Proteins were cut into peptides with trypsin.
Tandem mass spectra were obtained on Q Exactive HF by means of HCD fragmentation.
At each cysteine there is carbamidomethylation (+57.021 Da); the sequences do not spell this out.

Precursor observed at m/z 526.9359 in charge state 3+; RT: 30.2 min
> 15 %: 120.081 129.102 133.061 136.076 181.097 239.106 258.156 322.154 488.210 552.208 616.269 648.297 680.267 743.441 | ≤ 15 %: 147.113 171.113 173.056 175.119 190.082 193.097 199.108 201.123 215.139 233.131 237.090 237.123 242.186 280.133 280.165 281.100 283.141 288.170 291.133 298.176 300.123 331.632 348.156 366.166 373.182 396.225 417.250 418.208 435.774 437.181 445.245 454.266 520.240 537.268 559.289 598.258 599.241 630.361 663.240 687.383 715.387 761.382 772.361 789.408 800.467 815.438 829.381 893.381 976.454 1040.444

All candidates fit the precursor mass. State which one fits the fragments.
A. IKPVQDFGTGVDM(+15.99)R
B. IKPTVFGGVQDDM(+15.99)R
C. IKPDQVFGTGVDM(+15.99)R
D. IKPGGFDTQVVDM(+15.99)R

Choose B, IKPTVFGGVQDDM(+15.99)R. Matching the b and y ions to the spectrum gives 4 for A, 10 for B, 5 for C and 5 for D.

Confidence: 99%
Fragment assignments: y1 (175.119), y2 (322.154), y3 (437.181), y4 (552.208), y5 (680.267), y8 (893.381), y9 (1040.444), b2 (242.186), b7 (743.441), b8 (800.467), y2-CH4SO (258.156), y3-CH4SO (373.182), y4-CH4SO (488.210), y5-CH4SO (616.269), y5-NH3 (663.240), y5-H2O++ (331.632), y7-CH4SO (772.361), y8-CH4SO (829.381), y9-CH4SO (976.454), int(PTV-H2O) (280.165), int(PTV) (298.176), int(PTVF) (445.245), int(PTVFGG) (559.289), imm(F) (120.081)